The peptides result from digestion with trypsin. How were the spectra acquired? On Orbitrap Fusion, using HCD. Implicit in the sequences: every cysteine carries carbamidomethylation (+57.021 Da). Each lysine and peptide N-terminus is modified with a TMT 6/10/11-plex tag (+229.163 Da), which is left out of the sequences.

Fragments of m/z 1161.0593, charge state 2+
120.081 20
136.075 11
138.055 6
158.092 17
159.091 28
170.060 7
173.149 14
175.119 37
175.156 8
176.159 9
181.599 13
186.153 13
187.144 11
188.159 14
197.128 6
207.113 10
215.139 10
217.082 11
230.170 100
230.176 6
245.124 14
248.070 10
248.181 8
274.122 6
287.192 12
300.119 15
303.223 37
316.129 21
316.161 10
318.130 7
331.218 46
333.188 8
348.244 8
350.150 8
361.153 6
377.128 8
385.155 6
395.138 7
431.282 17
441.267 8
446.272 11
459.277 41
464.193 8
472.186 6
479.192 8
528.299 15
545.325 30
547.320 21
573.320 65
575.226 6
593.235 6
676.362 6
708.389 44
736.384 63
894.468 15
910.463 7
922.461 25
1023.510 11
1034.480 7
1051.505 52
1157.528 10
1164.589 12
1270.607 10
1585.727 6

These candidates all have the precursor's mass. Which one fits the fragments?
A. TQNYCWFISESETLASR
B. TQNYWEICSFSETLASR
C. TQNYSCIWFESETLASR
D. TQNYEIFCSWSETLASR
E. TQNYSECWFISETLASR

B, sequence TQNYWEICSFSETLASR.

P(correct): 99%
Marked peaks:
120.081 → immonium F
136.075 → immonium Y
158.092 → y1-NH3
159.091 → immonium W
175.119 → y1
187.144 → internal TL-CO
197.128 → internal TL-H2O
215.139 → internal TL
217.082 → internal SE
230.170 → intact tag
245.124 → y2-NH3
248.070 → internal CS
274.122 → internal IC
300.119 → internal SET-H2O
303.223 → a1
316.129 → internal WE
316.161 → y3-NH3
318.130 → internal SET
331.218 → b1
333.188 → y3
350.150 → internal YW
361.153 → internal ICS
377.128 → internal CSF-H2O
395.138 → internal CSF
431.282 → a2
441.267 → b2-H2O
446.272 → y4
459.277 → b2
464.193 → internal NYW
479.192 → internal YWE
545.325 → a3
547.320 → y5
573.320 → b3
593.235 → internal NYWE
676.362 → y6
708.389 → a4
736.384 → b4
894.468 → a5
910.463 → y8
922.461 → b5
1023.510 → a6
1034.480 → b6-NH3
1051.505 → b6
1157.528 → y10
1164.589 → b7
1270.607 → y11
1585.727 → y13